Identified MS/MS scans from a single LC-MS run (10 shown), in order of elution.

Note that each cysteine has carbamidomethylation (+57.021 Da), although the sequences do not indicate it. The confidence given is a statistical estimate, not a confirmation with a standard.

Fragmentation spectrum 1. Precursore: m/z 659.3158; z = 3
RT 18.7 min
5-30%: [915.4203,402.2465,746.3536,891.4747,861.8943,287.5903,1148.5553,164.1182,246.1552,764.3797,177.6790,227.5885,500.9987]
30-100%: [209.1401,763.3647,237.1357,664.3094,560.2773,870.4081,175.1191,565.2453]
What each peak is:
175.1191,y1 +R
565.2453,y4 +ECT
664.3094,y5 +V
891.4747,y7 +KV
746.3536,y12^2
870.4081,y14^2 +TF
237.1357,b2 +HV
861.8943,y14-NH3^2
209.1401,a2
Candidate sequences:
#1 HVTFDNNQEKVVECTR, 99%
Precursor error: +1.9 ppm | Cleavages seen: 6 of 15 | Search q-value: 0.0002 | Order taken from the database: H1-V2, T3-F4, D5-E9, K10-V11, E13-T15

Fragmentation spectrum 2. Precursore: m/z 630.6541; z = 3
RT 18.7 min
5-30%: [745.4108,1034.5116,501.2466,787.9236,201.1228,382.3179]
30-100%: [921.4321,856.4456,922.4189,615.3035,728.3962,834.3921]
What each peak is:
834.3921,y7
921.4321,y8 +S
1034.5116,y9 +I
615.3035,b5
728.3962,b6 +L
856.4456,b7 +Q
201.1228,int IS
Candidate sequences:
#1 KIEEDLQISSNNDEKK, 90%
Precursor error: +1.4 ppm | Cleavages seen: 5 of 15 | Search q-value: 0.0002 | Order taken from the database: K1-D5, S10-K16

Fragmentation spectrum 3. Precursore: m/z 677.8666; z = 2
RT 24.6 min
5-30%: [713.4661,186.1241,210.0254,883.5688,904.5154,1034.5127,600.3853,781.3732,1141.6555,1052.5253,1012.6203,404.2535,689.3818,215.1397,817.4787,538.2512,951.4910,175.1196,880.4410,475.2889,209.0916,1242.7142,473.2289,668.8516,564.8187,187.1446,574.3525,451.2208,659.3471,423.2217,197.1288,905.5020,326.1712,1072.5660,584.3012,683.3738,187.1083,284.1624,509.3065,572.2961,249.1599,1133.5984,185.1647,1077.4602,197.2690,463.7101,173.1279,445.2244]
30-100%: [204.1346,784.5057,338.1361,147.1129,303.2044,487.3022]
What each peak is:
147.1129,y1 +K
204.1346,y2 +G
303.2044,y3 +V
404.2535,y4 +T
475.2889,y5 +A
574.3525,y6 +V
689.3818,y7 +D
817.4787,y8 +K
904.5154,y9 +S
509.3065,y10^2 +L
209.0916,b2 +(-17.03)-QP
338.1361,b3 +E
451.2208,b4 +L
538.2512,b5 +S
781.3732,b7 +KD
880.4410,b8 +V
951.4910,b9 +A
1052.5253,b10 +T
186.1241,y2-H2O
187.1083,y2-NH3
564.8187,y11-H2O^2
1034.5127,b10-H2O
1133.5984,b11-H2O
423.2217,a4
668.8516,prec-H2O^2
Candidate sequences:
#1 (-17.03)-QPELSKDVATVGK, 99%
Precursor error: +3.4 ppm | Cleavages seen: 11 of 12 | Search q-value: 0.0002 | Order taken from the database: Q1-P2
Further peaks fit a co-eluting peptide: ITEEVAIIPSKR, 2+, precursor 678.40. Ions: y1 175.1196, b2 215.1397, y4 487.3022, b5 572.2961, y5 600.3853, y6 713.4661, y7 784.5057, y8 883.5688, y9 1012.6203, y10 1141.6555, y11 1242.7142

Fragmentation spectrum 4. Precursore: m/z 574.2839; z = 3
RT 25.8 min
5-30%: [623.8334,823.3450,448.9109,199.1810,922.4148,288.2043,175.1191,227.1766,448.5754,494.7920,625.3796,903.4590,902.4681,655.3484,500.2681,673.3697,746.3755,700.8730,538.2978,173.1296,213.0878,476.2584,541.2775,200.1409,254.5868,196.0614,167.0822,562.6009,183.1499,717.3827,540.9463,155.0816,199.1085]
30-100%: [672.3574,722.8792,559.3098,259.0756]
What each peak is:
175.1191,y1 +R
494.7920,y8^2
559.3098,y9^2 +E
623.8334,y10^2 +E
672.3574,y11^2 +P
448.5754,y11^3
722.8792,y12^2 +T
213.0878,b2-CH4SO
259.0756,b2-H2O
199.1085,int TP
448.9109,y11^3 isotope
Candidate sequences:
#1 EM(+15.99)TPEEIVNSRPFR, 90%
Precursor error: +2.8 ppm | Cleavages seen: 6 of 13 | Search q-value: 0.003 | Order taken from the database: E1-M2, I7-F13

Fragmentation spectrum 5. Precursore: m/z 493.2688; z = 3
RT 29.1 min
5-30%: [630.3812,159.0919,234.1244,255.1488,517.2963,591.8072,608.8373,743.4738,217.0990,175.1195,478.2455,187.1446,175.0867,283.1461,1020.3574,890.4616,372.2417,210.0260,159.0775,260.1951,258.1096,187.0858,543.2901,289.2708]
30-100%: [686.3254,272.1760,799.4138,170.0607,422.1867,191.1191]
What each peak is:
260.1951,y2 +LK
517.2963,y4 +EQ
630.3812,y5 +I
743.4738,y6 +L
372.2417,y6^2
608.8373,y10^2
234.1244,a2
Candidate sequences:
#1 NFTDEKLIEQLK, 90%
Precursor error: +1.5 ppm | Cleavages seen: 5 of 11 | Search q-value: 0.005 | Order taken from the database: N1-F2, T3-K6, E9-Q10, L11-K12

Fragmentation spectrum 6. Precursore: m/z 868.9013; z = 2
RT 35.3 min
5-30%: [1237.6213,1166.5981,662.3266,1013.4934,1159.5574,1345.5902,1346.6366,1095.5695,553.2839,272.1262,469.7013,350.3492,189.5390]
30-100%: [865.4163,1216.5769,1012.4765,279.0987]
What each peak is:
865.4163,y7
1012.4765,y8 +F
1159.5574,y9 +F
1216.5769,y10 +G
279.0987,b2 +YD
Candidate sequences:
#1 YDLEGFFPTSNQYR, 90%
Precursor error: +2.2 ppm | Cleavages seen: 5 of 13 | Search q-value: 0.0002 | Order taken from the database: Y1-D2, L3-E4, P8-R14

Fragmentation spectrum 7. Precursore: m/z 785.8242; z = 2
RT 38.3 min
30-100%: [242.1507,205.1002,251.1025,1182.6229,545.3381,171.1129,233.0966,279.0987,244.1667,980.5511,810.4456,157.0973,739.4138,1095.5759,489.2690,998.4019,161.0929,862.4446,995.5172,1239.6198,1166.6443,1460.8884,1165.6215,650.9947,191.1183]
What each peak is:
244.1667,y2 +PK
998.4019,y8
279.0987,b2 +DY
251.1025,a2
Candidate sequences:
#1 DYFFSFMCNDPK, 90%
Precursor error: +4.5 ppm | Cleavages seen: 3 of 11 | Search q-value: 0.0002 | Order taken from the database: D1-Y2, S5-D10, P11-K12

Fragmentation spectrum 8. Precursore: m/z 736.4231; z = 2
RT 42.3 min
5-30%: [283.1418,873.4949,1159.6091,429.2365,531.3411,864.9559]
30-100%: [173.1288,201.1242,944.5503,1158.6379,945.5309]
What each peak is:
531.3411,y5
873.4949,y8 +DNL
944.5503,y9 +A
1158.6379,y11 +DV
201.1242,b2 +SL
429.2365,b4 +LD
173.1288,a2
Candidate sequences:
#1 SLLDVADNLSLAIK, 90%
Precursor error: +1.6 ppm | Cleavages seen: 6 of 13 | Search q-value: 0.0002 | Order taken from the database: S1-L2, D7-L9, S10-K14

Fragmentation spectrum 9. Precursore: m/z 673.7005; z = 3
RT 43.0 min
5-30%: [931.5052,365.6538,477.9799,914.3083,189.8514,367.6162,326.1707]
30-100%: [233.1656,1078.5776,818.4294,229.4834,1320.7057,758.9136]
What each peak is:
818.4294,y7
931.5052,y8 +I
1078.5776,y9 +F
1320.7057,y11 +EI
758.9136,y13^2 +PV
233.1656,a2
326.1707,int PVE
Candidate sequences:
#1 FLQNPVEIFIDDEAKLK, 90%
Precursor error: +3.6 ppm | Cleavages seen: 5 of 16 | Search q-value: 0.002 | Order taken from the database: F1-N4, P5-V6, E7-I8, D11-K17

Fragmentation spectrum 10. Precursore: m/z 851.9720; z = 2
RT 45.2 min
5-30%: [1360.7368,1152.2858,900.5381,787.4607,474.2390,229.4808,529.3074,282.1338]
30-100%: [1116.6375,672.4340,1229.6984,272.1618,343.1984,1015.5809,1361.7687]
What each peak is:
672.4340,y6
787.4607,y7 +D
900.5381,y8 +I
1015.5809,y9 +D
1229.6984,y11 +LT
1360.7368,y12 +M
272.1618,b3 +SAL
343.1984,b4 +A
474.2390,b5 +M
Candidate sequences:
#1 SALAMLTDIDPLTTLK, 90%
Precursor error: +4.2 ppm | Cleavages seen: 7 of 15 | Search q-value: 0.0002 | Order taken from the database: S1-L3, L6-T7, P11-K16

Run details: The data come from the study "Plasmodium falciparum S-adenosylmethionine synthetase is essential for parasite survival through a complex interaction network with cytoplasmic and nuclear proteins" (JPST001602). Sample details: organism: Plasmodium falciparum; strain: NF54; extract: streptavidin pull-down of biotinylated proteins; method: nanoLC-MS/MS Orbitrap Exploris 480 DDA positive mode. The digestion used trypsin. Peptide fragmentation: HCD.